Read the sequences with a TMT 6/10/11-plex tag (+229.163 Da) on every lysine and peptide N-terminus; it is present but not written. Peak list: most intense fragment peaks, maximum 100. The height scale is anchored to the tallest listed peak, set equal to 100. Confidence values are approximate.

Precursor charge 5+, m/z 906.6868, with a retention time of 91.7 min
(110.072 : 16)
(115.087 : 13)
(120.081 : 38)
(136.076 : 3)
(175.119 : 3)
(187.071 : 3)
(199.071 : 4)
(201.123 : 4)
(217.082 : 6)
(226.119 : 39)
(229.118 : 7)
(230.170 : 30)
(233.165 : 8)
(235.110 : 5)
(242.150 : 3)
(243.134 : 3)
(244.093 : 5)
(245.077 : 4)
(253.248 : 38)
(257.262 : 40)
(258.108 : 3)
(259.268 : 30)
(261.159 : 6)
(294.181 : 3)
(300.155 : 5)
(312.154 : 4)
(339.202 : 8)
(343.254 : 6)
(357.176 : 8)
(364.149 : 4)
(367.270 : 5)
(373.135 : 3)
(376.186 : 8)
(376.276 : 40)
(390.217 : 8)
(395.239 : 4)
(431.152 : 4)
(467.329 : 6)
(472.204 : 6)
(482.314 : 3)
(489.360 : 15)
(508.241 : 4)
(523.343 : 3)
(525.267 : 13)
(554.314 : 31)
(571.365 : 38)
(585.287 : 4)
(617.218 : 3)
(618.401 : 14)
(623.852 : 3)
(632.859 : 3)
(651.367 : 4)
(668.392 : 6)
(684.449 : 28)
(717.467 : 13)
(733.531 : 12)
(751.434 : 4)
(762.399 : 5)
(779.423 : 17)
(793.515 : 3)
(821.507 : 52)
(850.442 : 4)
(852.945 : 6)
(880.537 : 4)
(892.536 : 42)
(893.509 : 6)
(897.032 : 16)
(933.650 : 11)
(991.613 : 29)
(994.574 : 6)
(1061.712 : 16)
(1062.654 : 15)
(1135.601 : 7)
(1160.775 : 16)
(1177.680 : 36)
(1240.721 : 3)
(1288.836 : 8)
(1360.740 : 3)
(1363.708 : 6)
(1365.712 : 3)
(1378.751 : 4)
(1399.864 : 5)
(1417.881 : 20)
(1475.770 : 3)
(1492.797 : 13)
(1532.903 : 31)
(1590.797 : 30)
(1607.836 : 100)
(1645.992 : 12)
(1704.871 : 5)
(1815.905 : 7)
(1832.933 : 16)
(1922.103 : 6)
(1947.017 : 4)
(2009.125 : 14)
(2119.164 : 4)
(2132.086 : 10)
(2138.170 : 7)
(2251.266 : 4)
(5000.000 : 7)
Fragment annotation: 376.28 -> y1 +K | 733.53 -> y2 +K | 367.27 -> y2^2 | 933.65 -> y4 +SI | 467.33 -> y4^2 | 1061.71 -> y5 +Q | 1160.78 -> y6 +V | 1288.84 -> y7 +Q | 1417.88 -> y8 +E | 1532.90 -> y9 +D | 1645.99 -> y10 +L | 897.03 -> y11^2 +F | 1922.10 -> y12 +E | 2009.13 -> y13 +S | 2138.17 -> y14 +E | 2251.27 -> y15 +I | 343.25 -> b1 +L | 571.37 -> b3 +LN[Deamidated] | 684.45 -> b4 +L | 821.51 -> b5 +H | 991.61 -> b7 +AV | 1062.65 -> b8 +A | 1177.68 -> b9 +D | 632.86 -> b10^2 +S | 1378.75 -> b11 +N | 1492.80 -> b12 +N | 1607.84 -> b13 +D | 1704.87 -> b14 +P | 852.95 -> b14^2 | 1832.93 -> b15 +Q | 2132.09 -> b18 +LAD | 1399.86 -> y8-H2O | 623.85 -> b10-H2O^2 | 1360.74 -> b11-H2O | 1475.77 -> b12-NH3 | 1590.80 -> b13-NH3 | 1815.91 -> b15-NH3 | 793.52 -> a5 | 187.07 -> int. AD | 199.07 -> int. ES-H2O | 201.12 -> int. SI | 217.08 -> int. ES | 226.12 -> int. PQ | 229.12 -> int. LN[Deamidated] | 233.17 -> int. FI-CO | 242.15 -> int. QL | 243.13 -> int. IE | 245.08 -> int. DE | 258.11 -> int. EQ | 261.16 -> int. FI | 300.16 -> int. LAD | 339.20 -> int. PQL | 357.18 -> int. EQV | 364.15 -> int. SEF | 373.14 -> int. DEQ | 376.19 -> int. DFI | 431.15 -> int. DSNN | 472.20 -> int. DEQV | 525.27 -> int. PQLAD | 110.07 -> H immonium | 120.08 -> F immonium | 230.17 -> intact tag
Proposed peptide: LLN[Deamidated]LHAVADSNNDPQLADFIESEFLDEQVQSIKK, firm
Molecular formula: C193[13C]12H325N46[15N]3O65; Mass error: +0.7 ppm; Explained intensity: 70%; Cleavages seen: 28 of 33; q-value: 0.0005; From protein: Ferritin (KIW84_076769, A0A9D4W0Q4); Protein positions: 190-223; Species: Pisum sativum; Measured neutral mass: 4528.398 Da; Order not shown by the fragments: L2-N3, A6-V7, L16-D18, S31-I32

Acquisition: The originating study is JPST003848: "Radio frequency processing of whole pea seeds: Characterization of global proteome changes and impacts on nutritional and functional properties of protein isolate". Biological source: Lathyrus oleraceus subsp. oleraceus. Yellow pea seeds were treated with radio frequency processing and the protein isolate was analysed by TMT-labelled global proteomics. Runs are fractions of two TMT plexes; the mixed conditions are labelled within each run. Sample details: material: seed protein isolate. The peptides result from digestion with trypsin. Measured on Q Exactive.